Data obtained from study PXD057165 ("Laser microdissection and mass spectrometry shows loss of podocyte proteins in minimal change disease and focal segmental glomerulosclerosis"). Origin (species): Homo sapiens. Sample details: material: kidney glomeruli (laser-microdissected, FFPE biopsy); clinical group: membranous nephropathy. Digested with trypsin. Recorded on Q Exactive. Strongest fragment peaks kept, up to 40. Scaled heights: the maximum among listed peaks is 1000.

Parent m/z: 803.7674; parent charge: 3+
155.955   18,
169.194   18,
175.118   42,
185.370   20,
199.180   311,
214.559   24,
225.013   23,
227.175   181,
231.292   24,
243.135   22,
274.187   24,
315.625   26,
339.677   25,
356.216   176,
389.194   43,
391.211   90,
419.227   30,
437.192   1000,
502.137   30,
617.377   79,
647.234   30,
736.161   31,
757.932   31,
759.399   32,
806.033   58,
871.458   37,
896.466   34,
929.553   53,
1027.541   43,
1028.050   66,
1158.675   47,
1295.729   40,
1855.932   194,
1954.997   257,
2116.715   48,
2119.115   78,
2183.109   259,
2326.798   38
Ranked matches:
1. LLEVVDDM(+15.99)LAHDIAQLMVLVR, probability 0.90
Molecular formula: C106H181N27O32S2
Precursor mass error: -0.2 ppm
Cleavages seen: 8 of 20
Protein match: EH domain-containing protein 3 (EHD3, Q9NZN3)
Species: Homo sapiens
Marked peaks:
199.18 a2
2183.11 y19
1955.00 y17
1855.93 y16
227.18 b2
356.22 b3
617.38 y5
2119.12 y19-CH4SO
1028.05 y18++ iso1
929.55 y8
1027.54 y18++
175.12 y1
274.19 y2
243.14 int. LE